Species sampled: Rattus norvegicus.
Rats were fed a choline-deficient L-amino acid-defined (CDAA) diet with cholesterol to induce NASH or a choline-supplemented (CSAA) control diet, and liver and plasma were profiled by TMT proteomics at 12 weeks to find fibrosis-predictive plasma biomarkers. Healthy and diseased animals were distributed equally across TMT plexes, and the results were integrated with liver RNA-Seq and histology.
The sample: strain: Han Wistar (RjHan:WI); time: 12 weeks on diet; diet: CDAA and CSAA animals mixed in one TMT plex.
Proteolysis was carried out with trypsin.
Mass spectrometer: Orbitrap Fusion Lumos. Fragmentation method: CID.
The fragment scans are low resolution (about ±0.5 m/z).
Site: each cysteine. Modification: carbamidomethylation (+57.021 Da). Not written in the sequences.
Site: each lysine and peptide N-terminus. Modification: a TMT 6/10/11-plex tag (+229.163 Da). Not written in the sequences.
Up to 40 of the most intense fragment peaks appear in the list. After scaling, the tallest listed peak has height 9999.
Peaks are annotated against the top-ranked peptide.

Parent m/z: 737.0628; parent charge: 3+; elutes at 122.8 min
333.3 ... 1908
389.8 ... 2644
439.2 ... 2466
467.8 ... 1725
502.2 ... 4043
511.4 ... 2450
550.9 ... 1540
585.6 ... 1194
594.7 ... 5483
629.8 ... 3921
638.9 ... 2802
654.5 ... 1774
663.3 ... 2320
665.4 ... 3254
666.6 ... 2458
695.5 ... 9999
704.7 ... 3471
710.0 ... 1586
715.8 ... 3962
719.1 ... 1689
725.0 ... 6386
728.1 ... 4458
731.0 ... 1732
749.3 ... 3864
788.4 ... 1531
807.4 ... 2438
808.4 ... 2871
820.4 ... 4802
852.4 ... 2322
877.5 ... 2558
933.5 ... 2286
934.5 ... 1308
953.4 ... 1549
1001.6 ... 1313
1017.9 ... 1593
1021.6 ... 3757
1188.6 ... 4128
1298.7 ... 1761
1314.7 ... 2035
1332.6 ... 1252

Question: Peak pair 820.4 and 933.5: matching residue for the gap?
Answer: Peak-to-peak difference 113.1; matches leucine or isoleucine (L/I), residue mass 113.1.

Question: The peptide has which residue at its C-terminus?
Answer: Arginine [R].

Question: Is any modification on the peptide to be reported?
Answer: The answer is no.

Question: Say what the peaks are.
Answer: {"y6+": 749.3, "y7+": 820.4, "y8+": 933.5, "y11+": 1188.6, "y11++": 594.7, "y13+": 1332.6, "b4+": 665.4, "b4++": 333.3, "b5++": 389.8, "b6+": 877.5, "b6++": 439.2, "b7++": 467.8, "b8+": 1021.6, "b8++": 511.4, "b11++": 638.9, "b12++": 695.5, "b13++": 731.0, "b14++": 788.4, "b15++": 852.4, "b17++": 953.4, "b18++": 1017.9, "y13-H2O+": 1314.7, "b9-H2O++": 550.9}

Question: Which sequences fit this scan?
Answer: HANLLVGSPSALADQTTER - 99%

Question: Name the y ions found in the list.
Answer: y6, y7, y8, y11 and y13.

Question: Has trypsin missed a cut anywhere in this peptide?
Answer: There are none.